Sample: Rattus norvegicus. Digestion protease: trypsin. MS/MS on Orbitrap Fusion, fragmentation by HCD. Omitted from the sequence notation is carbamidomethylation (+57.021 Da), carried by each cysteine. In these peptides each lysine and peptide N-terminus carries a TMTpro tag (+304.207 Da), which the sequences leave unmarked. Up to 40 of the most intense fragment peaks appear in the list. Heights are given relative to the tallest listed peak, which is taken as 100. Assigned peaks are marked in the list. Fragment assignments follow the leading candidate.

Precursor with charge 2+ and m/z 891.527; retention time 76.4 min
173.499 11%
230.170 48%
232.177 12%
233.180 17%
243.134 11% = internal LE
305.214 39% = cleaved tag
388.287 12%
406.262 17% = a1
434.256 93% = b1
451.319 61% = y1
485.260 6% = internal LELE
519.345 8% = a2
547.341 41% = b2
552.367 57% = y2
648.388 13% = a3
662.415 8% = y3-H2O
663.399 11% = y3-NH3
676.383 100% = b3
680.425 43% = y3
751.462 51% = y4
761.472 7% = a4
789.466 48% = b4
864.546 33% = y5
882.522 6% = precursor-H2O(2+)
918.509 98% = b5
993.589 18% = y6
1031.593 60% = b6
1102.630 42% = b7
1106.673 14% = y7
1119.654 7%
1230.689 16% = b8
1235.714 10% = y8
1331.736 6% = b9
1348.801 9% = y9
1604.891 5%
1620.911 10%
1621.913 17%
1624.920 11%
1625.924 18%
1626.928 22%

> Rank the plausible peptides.
ELELELAQTK
Match confidence: confident

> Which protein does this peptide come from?
RAB GTPase activating protein 1 (Rabgap1, D3ZX42), residues 1005 to 1014.

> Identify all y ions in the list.
y1, y2, y3, y4, y5, y6, y7, y8 and y9.